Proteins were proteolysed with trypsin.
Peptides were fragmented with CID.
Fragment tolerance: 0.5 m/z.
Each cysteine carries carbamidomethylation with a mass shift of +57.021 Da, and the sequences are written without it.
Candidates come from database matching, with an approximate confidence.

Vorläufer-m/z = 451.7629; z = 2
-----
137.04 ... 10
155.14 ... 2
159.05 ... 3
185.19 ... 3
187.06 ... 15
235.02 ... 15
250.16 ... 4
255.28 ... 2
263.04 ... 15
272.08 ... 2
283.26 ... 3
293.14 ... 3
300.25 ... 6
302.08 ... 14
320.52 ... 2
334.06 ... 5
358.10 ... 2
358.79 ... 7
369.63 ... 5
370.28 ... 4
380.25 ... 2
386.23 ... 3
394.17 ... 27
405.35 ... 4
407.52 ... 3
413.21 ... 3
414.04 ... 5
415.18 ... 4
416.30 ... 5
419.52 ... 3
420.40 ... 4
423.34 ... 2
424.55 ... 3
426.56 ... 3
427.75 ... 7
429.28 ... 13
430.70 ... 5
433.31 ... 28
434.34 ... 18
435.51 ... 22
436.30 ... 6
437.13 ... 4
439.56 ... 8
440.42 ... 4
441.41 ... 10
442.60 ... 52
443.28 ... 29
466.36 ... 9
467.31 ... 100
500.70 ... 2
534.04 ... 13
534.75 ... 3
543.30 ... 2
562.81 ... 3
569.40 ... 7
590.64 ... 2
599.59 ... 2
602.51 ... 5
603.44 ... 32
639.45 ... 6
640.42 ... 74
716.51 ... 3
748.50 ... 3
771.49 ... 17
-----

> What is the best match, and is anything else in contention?
DAIK[Label:13C(6)15N(2)]PGQR[Label:13C(6)15N(4)] (confidence 0.99)

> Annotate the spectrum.
159.05 a2+, 185.19 y1+, 187.06 b2+, 300.25 b3+, 370.28 y3+, 394.17 y7++, 442.60 precursor-H2O++, 467.31 y4+, 603.44 y5+, 716.51 y6+